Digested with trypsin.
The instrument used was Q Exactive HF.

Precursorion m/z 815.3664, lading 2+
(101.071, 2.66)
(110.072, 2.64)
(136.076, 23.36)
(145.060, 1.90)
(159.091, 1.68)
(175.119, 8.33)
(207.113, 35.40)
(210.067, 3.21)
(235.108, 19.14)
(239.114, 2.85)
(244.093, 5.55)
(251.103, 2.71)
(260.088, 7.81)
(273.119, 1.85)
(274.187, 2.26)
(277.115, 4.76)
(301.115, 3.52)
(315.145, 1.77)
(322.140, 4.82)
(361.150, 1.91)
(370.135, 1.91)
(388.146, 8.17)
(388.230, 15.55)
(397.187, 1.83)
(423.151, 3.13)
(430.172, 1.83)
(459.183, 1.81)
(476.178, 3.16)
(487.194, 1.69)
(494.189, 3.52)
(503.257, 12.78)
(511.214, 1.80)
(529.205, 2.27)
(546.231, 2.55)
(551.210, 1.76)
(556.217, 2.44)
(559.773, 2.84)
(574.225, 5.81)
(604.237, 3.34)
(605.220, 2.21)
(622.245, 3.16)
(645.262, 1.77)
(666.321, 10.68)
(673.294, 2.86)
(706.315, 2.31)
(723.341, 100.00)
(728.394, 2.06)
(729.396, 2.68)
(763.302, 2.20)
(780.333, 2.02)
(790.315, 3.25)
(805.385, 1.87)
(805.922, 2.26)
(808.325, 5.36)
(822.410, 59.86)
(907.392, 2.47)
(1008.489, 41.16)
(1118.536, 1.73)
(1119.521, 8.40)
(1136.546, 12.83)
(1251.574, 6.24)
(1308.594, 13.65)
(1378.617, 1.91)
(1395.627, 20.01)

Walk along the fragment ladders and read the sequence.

Precursor: m/z 815.3664; charge: 2+; neutral mass: 1628.718 Da.

y series from the C-terminal end, starting value H2O + H+ (19.018):
y1 175.119: +156.101 = R
y2 274.187: +99.068 = V
y3 388.230: +114.043 = N
y4 503.257: +115.027 = D
y5 666.321: +163.064 = Y
y6 723.341: +57.020 = G
y7 822.410: +99.069 = V
y8 1008.489: +186.079 = W
y9 1136.546: +128.057 = Q
y10 1251.574: +115.028 = D
y11 1308.594: +57.020 = G
y12 1395.627: +87.033 = S
How far from the last y ion to MH+? 234.10 = maybe A + Y, or F + S, or H + P; order not shown

b ladder, starting at 1.007 for a proton, read from the N-terminus:
b2 235.108: +234.101 = maybe A + Y, or F + S, or H + P; order not shown
b3 322.140: +87.032 = S
b5 494.189: +172.049 = maybe D + G; order not shown
b6 622.245: +128.056 = Q
b7 808.325: +186.080 = W
b8 907.392: +99.067 = V

So far the sequence reads [234.101 Da]SGDQWVGYDNVR, with masses in place of the unread parts.

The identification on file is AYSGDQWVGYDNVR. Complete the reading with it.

Gap 234.101 -> AY (234.100)
The peptide's calculated mass is 1628.722 Da.

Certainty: secure
Peak assignments:
y1+: 175.119
y2+: 274.187
y3+: 388.230
y4+: 503.257
y5+: 666.321
y6+: 723.341
y7+: 822.410
y8+: 1008.489
y9+: 1136.546
y10+: 1251.574
y11+: 1308.594
y12+: 1395.627
b2+: 235.108
b3+: 322.140
b5+: 494.189
b6+: 622.245
b7+: 808.325
b8+: 907.392
y6-NH3+: 706.315
y7-NH3+: 805.385
y9-H2O+: 1118.536
y9-NH3+: 1119.521
y9-H2O++: 559.773
b4-H2O+: 361.150
b5-H2O+: 476.178
b6-H2O+: 604.237
b6-NH3+: 605.220
b7-H2O+: 790.315
a2+: 207.113
a7+: 780.333
int(SG): 145.060
int(DQ): 244.093
int(YS): 251.103
int(SGD): 260.088
int(GDQ): 301.115
int(QW): 315.145
int(SGDQ): 388.146
int(YSGD): 423.151
int(DQW): 430.172
int(GDQW): 487.194
imm. Q: 101.071
imm. Y: 136.076
imm. W: 159.091